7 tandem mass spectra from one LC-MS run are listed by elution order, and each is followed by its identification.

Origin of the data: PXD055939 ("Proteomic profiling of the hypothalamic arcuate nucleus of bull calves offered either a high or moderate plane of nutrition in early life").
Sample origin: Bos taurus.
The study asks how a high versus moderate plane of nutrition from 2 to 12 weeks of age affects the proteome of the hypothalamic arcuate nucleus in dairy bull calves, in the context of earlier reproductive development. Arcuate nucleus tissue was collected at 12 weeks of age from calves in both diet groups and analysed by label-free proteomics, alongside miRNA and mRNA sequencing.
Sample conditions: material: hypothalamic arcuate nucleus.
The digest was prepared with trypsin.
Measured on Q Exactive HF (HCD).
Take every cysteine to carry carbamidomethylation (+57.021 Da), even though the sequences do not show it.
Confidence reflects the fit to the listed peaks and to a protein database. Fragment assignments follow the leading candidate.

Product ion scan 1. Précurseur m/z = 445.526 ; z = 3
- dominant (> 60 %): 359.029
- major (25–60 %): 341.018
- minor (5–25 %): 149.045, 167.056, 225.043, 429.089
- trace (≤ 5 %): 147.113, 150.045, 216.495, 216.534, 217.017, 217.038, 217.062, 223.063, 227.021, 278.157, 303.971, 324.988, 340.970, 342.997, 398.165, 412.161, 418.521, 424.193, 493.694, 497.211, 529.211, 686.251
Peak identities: 147.113 is y1; 278.157 is y2; 686.251 is b6; 412.161 is b7++; 493.694 is b8++; 529.211 is b9++; 424.193 is precursor-CH4SO+++
First choice: HM(ox)ETGNHYAMK, 90%

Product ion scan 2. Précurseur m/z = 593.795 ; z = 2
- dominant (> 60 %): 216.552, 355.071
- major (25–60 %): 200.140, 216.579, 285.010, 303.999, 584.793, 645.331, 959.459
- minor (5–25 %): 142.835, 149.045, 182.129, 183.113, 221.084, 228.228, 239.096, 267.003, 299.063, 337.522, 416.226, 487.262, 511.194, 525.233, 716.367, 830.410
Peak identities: 416.226 is y4; 487.262 is y5; 645.331 is y7; 716.367 is y8; 830.410 is y9; 959.459 is y10; 525.233 is b5-NH3; 200.140 is a2; 584.793 is precursor-H2O++
First choice: QVENAGTAGPSR, 99%

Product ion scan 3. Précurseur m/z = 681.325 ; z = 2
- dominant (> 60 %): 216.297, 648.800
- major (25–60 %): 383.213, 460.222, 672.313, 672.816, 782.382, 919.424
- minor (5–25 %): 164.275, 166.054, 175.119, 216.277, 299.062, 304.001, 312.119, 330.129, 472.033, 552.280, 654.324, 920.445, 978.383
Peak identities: 175.119 is y1; 654.324 is y5; 782.382 is y6; 919.424 is y7; 460.222 is y7++; 552.280 is y9++; 330.129 is b3; 312.119 is b3-H2O; 672.313 is precursor-H2O++; 672.816 is precursor-NH3++
First choice: EEALHQSTYQR, 99%

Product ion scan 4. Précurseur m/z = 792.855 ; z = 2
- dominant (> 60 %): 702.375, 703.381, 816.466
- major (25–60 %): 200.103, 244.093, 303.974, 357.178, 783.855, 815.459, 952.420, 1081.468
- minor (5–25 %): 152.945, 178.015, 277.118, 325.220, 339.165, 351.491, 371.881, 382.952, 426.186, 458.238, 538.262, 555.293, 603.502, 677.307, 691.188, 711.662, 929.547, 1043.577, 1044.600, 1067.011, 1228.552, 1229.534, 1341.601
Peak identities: 677.307 is y6; 952.420 is y9; 1081.468 is y10; 1228.552 is y11; 1341.601 is y12; 244.093 is b2; 357.178 is b3; 339.165 is b3-H2O; 783.855 is precursor-H2O++
First choice: QDLFESSTANTEDK, 90%

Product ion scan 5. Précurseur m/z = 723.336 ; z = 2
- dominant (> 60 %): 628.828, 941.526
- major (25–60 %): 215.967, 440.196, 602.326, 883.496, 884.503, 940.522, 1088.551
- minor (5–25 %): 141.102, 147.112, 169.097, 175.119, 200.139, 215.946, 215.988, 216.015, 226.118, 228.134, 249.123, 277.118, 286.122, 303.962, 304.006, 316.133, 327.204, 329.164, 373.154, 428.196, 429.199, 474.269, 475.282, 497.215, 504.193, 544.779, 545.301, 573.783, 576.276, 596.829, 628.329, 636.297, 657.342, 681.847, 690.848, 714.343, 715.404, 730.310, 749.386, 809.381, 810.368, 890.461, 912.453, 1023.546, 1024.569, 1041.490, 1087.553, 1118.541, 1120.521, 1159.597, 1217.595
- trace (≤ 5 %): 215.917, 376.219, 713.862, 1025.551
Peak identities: 147.112 is y1; 636.297 is y5; 749.386 is y6; 912.453 is y7; 1041.490 is y8; 277.118 is b2; 810.368 is b6; 576.276 is y9-H2O++; 249.123 is a2
First choice: FEQEYLNDM(ox)IK, 90%
Apparently also in the isolation window: MGPAM(ox)GPALGAGIER/2 at m/z 722.36, with 175.119 is y1; 286.122 is b3; 474.269 is y4; 504.193 is b5; 545.301 is y5; 602.326 is y6; 883.496 is y9; 940.522 is y10; 1087.553 is y11

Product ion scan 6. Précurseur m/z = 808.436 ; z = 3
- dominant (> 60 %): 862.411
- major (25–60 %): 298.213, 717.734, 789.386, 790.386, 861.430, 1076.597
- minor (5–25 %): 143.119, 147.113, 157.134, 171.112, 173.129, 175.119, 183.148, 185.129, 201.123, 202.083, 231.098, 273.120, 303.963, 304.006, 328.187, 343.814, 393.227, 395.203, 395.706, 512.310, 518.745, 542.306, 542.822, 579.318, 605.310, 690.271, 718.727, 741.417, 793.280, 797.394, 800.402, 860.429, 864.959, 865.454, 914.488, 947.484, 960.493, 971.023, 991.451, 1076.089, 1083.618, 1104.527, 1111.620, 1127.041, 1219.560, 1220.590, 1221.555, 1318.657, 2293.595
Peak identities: 147.113 is y1; 1083.618 is y9; 542.306 is y9++; 864.959 is y15++; 914.488 is y16++; 971.023 is y17++; 1076.089 is y19++; 717.734 is y19+++; 1111.620 is y20++; 202.083 is b2; 273.120 is b3; 741.417 is y6-NH3; 579.318 is b6-NH3; 865.454 is y15++ isotope; 1076.597 is y19++ isotope
First choice: SNAPILVDGKDVMPEVNRVLEK, 90%

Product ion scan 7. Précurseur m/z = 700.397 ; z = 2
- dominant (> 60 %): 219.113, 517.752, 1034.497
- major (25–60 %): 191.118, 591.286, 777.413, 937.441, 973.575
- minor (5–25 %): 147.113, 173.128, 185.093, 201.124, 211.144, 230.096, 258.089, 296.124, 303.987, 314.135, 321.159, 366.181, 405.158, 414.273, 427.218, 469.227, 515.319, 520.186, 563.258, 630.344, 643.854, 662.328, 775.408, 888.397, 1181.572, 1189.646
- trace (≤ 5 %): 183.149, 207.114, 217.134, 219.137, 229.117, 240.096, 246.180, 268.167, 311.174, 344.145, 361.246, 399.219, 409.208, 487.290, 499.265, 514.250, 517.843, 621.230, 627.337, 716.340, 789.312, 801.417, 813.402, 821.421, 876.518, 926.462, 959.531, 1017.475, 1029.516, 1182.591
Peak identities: 147.113 is y1; 361.246 is y3; 876.518 is y8; 973.575 is y9; 487.290 is y9++; 1189.646 is y11; 643.854 is y12++; 211.144 is b2; 427.218 is b4; 926.462 is b9; 409.208 is b4-H2O; 183.149 is a2
First choice: LPSEPGMTLLTIK, 99%